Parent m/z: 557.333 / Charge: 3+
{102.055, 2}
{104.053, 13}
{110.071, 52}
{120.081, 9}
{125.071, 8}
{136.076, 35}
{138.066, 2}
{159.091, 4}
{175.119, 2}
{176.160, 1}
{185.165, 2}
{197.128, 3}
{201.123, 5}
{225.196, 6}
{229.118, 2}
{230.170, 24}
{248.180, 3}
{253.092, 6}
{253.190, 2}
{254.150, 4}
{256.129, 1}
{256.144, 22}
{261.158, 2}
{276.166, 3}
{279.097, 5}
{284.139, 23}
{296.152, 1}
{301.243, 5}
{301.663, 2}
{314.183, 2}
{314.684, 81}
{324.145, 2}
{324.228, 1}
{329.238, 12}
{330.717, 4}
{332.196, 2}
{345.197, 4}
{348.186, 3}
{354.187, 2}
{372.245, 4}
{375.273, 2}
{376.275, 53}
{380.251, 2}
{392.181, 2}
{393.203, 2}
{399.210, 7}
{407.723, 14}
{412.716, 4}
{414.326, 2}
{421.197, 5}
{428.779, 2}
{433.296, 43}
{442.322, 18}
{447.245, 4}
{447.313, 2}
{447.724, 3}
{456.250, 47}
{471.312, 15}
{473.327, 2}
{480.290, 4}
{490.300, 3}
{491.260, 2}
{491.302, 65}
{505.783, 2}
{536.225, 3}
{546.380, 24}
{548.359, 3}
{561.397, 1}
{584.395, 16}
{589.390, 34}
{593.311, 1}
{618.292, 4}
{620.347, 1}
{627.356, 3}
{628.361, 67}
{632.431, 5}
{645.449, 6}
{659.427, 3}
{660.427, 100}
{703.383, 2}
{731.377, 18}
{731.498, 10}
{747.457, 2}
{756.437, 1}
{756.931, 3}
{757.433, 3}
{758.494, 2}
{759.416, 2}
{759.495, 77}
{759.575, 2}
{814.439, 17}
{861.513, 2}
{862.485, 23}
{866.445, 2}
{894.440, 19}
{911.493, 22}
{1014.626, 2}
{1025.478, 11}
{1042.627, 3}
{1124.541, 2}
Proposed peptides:
- (+229.16)-VLFAVPWHDK(+229.16) | high, 99%
Modified residues: a TMT 6/10/11-plex tag on the N-terminus and a TMT 6/10/11-plex tag on K10
Molecular formula: C76[13C]8H126N16[15N]2O17
Monoisotopic mass: 1668.9757 Da
Explained intensity: 69%
Bonds covered: 9 of 9
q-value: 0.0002
Neutral mass: 1668.977 Da
Order taken from the database: none
What each peak is: 110.071 = immonium H, 120.081 = immonium F, 159.091 = immonium W, 197.128 = VP internal, 230.170 = whole tag, 253.092 = HD internal, 256.144 = PW-CO internal, 261.158 = LF internal, 284.139 = PW internal, 296.152 = WH-CO internal, 301.243 = a1+, 314.684 = y3++, 324.145 = WH internal, 329.238 = b1+, 332.196 = LFA internal, 376.275 = y1+, 399.210 = y4-NH3++, 407.723 = y4++, 414.326 = a2+, 421.197 = PWH internal, 442.322 = b2+, 447.245 = y5-H2O++, 456.250 = y5++, 491.302 = y2+, 505.783 = y6++, 536.225 = PWHD internal, 561.397 = a3+, 589.390 = b3+, 628.361 = y3+, 632.431 = a4+, 660.427 = b4+, 731.498 = a5+, 759.495 = b5+, 814.439 = y4+, 911.493 = y5+, 1014.626 = a7+, 1042.627 = b7+

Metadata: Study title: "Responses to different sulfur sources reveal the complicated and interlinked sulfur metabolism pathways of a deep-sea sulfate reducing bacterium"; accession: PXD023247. The biological source of the sample is Oceanidesulfovibrio marinus. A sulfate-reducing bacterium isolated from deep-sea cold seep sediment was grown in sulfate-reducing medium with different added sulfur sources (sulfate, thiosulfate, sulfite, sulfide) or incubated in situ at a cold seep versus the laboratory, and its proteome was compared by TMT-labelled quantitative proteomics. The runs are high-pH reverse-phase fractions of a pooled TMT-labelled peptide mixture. The sample: run type: fraction series; strain: CS1; material: cells. Proteolysis: trypsin. Instrument: Q Exactive Plus; fragmentation: HCD.